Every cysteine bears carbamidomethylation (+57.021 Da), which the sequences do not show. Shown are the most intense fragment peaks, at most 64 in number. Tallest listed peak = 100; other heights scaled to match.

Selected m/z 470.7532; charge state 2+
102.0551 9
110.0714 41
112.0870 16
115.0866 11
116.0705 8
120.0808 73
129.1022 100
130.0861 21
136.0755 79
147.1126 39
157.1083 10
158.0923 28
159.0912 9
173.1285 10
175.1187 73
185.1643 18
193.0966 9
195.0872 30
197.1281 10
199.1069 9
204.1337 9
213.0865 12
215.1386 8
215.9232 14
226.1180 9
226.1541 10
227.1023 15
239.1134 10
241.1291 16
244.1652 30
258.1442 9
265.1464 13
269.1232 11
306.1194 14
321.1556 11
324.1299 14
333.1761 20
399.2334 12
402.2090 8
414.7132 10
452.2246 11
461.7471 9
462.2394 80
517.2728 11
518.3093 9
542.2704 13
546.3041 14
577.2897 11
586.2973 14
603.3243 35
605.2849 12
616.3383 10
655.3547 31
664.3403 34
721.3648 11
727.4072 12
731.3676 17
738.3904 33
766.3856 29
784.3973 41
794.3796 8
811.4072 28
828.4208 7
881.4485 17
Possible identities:
#1 REIFGYR (99%)
Error: -0.9 ppm
Residues whose order the peaks leave open: none
Marked peaks:
102.0551 9 E immonium
110.0714 41 n/a
112.0870 16 R-17 immonium
115.0866 11 n/a
116.0705 8 n/a
120.0808 73 F immonium
129.1022 100 n/a
130.0861 21 n/a
136.0755 79 Y immonium
147.1126 39 n/a
157.1083 10 y1-18
158.0923 28 y1-17
159.0912 9 n/a
173.1285 10 n/a
175.1187 73 y1
185.1643 18 n/a
193.0966 9 n/a
195.0872 30 n/a
197.1281 10 n/a
199.1069 9 n/a
204.1337 9 n/a
213.0865 12 n/a
215.1386 8 n/a
215.9232 14 n/a
226.1180 9 n/a
226.1541 10 n/a
227.1023 15 n/a
239.1134 10 n/a
241.1291 16 n/a
244.1652 30 n/a
258.1442 9 n/a
265.1464 13 n/a
269.1232 11 b2-17
306.1194 14 n/a
321.1556 11 y2-17
324.1299 14 n/a
333.1761 20 n/a
399.2334 12 b3
402.2090 8 n/a
414.7132 10 n/a
452.2246 11 n/a
461.7471 9 parent-18^2+
462.2394 80 parent-17^2+
517.2728 11 n/a
518.3093 9 a4
542.2704 13 y4
546.3041 14 b4
577.2897 11 n/a
586.2973 14 b5-17
603.3243 35 b5
605.2849 12 n/a
616.3383 10 n/a
655.3547 31 y5
664.3403 34 n/a
721.3648 11 n/a
727.4072 12 n/a
731.3676 17 n/a
738.3904 33 a6
766.3856 29 b6
784.3973 41 y6
794.3796 8 n/a
811.4072 28 n/a
828.4208 7 n/a
881.4485 17 n/a

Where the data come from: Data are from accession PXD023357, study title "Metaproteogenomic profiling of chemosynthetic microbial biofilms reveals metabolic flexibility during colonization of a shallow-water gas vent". Sample conditions: organism: microbial mat metagenome (Epsilon- and Gammaproteobacteria); material: filamentous microbial biofilm; setting: shallow-water marine gas vent, about 3 m depth; extract: total protein, Laemmli buffer and urea, in-gel trypsin digest; method: label-free nanoLC-MS/MS, C18, Q Exactive HF, data-dependent acquisition. Digest: trypsin.